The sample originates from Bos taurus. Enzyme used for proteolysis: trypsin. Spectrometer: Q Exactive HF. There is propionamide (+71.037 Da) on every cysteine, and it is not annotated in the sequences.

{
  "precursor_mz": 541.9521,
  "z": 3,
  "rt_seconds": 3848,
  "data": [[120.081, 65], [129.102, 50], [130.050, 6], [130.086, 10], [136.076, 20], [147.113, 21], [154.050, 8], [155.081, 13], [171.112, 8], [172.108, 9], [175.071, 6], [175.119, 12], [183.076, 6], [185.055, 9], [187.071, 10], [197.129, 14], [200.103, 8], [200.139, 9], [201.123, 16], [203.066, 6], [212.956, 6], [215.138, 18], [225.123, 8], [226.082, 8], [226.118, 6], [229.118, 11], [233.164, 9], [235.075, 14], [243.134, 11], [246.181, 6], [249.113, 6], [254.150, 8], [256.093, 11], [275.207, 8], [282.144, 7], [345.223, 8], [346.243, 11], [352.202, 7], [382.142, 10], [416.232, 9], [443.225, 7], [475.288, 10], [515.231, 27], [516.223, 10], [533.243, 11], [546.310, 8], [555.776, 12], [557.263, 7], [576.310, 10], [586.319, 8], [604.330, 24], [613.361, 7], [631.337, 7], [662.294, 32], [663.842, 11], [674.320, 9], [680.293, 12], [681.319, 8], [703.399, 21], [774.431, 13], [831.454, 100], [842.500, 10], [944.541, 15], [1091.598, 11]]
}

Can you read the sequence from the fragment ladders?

For the precursor at m/z 541.9521 in charge state 3+, the neutral mass is 1622.834 Da.

y series, C-terminal residue first, counted from water plus a proton (19.018):
y1 147.113: +128.095 = K
y2 275.207: +128.094 = K
y3 346.243: +71.036 = A
y4 475.288: +129.045 = E
y5 604.330: +129.042 = E
y6 703.399: +99.069 = V
y7 774.431: +71.032 = A
y8 831.454: +57.023 = G
y9 944.541: +113.087 = L/I
y10 1091.598: +147.057 = F
Going from the last y ion to the whole peptide (MH+): 532.24 = an open gap

b series, read from the N-terminus, starting from a proton (1.007):
b2 200.103: +199.096 = a gap consistent with A + Q
b? 533.243: +333.140 = a gap consistent with F + W

So far the sequence reads [199.096 Da][333.140 Da]FLGAVEEAKK, with masses in place of the unread parts. Leu and Ile weigh the same, so both are written L.

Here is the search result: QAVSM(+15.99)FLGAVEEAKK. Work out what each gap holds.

199.096 Da is QA, whose residues add up to 199.096.
333.140 Da is VSM(+15.99), whose residues add up to 333.136.
Peptide mass: 1622.834 Da (calculated).

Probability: 99%
Ion assignments: y8 (831.454); imm. F (120.081); y1-H2O (129.102); b6-H2O (662.294); b5-H2O (515.231); y5 (604.330); y1 (147.113); y6 (703.399); int(VE-CO) (201.123); y9 (944.541); int(SM(+15.99)) (235.075); y7 (774.431); y3 (346.243); int(VE) (229.118); y10 (1091.598); b5 (533.243); y1-NH3 (130.086); int(SM(+15.99)F) (382.142); y4 (475.288); a2 (172.108); y8++ (416.232); int(AK) (200.139); b2 (200.103); y10++ (546.310); y5-H2O (586.319); y2 (275.207); int(AV) (171.112); y6++ (352.202); b3-NH3 (282.144); b2-NH3 (183.076)